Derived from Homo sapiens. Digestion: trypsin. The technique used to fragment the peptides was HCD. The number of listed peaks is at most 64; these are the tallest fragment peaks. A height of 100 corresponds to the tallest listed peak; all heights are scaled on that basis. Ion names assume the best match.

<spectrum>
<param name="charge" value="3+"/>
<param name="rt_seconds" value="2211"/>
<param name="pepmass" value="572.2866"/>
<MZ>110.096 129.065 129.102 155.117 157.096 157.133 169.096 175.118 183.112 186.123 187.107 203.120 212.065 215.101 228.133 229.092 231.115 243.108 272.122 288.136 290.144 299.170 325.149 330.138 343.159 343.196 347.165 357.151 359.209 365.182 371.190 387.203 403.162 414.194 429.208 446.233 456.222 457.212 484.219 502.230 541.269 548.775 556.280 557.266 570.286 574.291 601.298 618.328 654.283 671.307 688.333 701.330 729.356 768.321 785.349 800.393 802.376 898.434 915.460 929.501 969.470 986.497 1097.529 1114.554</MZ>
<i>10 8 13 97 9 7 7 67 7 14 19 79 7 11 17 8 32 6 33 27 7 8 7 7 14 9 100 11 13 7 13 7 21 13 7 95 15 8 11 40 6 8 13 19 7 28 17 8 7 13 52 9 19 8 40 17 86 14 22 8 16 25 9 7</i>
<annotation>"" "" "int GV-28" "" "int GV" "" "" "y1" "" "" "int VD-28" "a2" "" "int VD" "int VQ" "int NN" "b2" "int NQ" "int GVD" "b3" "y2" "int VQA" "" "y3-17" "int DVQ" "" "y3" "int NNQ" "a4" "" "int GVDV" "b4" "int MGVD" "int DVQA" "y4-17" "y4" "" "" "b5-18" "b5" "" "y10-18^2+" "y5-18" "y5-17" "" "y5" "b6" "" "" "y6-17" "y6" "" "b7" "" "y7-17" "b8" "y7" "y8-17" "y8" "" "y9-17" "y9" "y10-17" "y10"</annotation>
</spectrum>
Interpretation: VMGVDVQALNNQVGDR
ID confidence: high, 99%
Also possible: none in contention
PTMs: none; Elemental formula: C70H119N23O25S; Precursor mass error: -5.2 ppm; Bond coverage: 14 of 15; From protein: RIB43A-like with coiled-coils protein 1 (RIBC1, Q8N443); Protein's organism: Homo sapiens